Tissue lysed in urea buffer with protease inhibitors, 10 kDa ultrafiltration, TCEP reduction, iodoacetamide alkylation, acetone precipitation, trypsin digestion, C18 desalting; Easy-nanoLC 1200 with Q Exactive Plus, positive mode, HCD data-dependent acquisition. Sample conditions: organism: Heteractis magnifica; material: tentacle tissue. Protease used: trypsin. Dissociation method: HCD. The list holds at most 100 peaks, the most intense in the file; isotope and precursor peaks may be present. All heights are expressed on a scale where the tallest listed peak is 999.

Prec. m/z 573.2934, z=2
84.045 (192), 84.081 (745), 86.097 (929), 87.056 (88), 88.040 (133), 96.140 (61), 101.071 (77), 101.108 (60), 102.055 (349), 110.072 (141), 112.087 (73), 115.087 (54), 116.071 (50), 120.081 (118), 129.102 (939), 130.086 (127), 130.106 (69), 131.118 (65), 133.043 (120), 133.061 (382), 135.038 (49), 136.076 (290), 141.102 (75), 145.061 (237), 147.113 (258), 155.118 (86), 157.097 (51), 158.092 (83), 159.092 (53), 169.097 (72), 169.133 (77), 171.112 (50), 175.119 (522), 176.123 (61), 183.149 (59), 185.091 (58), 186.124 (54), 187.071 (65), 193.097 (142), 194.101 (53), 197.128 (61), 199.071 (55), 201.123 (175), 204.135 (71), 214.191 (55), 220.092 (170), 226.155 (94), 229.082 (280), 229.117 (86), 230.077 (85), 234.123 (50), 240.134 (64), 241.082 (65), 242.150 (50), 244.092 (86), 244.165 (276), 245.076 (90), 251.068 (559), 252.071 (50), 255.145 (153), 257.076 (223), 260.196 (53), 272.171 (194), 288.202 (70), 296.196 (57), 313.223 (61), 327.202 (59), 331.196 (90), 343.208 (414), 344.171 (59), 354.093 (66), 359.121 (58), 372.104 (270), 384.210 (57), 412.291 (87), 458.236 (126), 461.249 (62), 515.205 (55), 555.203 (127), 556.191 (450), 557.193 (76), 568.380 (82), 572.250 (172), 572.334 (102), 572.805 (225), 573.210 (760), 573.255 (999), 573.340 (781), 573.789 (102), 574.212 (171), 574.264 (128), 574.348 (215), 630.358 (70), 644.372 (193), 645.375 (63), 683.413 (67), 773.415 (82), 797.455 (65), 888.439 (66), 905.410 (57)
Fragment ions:
- imm. E-H2O, 84.045
- imm. K-NH3, 84.081
- imm. L/I, 86.097
- imm. N, 87.056
- imm. D, 88.040
- a_1, 101.108
- imm. E, 102.055
- y_2, 133.061
- a_2, 214.191
- y_3, 220.092
- b_3-NH3, 296.196
- b_3, 313.223
- b_4, 412.291
- b_6, 568.380
- b_7, 683.413
- b_8, 797.455
Proposed peptides: {"KIAVGVDNESGG": "90%"}
Formula: C47H80N14O19 | Monoisotopic mass: 1144.5724 Da | Precursor error: -0.1 ppm | Intensity explained: 21% | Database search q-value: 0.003 | Observed mass: 1144.572 Da | Cleavage: one end was not made by the enzyme | Order not shown by the fragments: K1-A3, G5-V6